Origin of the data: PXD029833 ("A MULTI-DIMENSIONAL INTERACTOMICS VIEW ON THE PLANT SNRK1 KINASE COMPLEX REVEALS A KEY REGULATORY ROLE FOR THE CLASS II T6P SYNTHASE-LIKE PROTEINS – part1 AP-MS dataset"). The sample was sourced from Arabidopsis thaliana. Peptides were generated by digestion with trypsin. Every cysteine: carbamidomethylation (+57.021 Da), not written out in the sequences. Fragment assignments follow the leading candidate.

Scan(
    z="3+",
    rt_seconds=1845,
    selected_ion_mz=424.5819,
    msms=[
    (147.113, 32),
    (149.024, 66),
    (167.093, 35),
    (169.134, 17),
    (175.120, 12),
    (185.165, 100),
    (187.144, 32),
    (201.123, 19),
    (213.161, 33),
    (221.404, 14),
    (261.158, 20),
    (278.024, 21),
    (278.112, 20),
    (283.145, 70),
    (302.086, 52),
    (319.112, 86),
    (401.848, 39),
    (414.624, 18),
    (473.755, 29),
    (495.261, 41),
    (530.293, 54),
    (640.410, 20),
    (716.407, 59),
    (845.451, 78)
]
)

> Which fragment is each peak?
147.113 [y1] | 261.158 [y2] | 716.407 [y6] | 845.451 [y7] | 473.755 [y8²⁺] | 530.293 [y9²⁺] | 213.161 [b2] | 185.165 [a2]

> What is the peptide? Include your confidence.
LVLTEGERLNK
ID confidence: 99%

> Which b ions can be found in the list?
b2.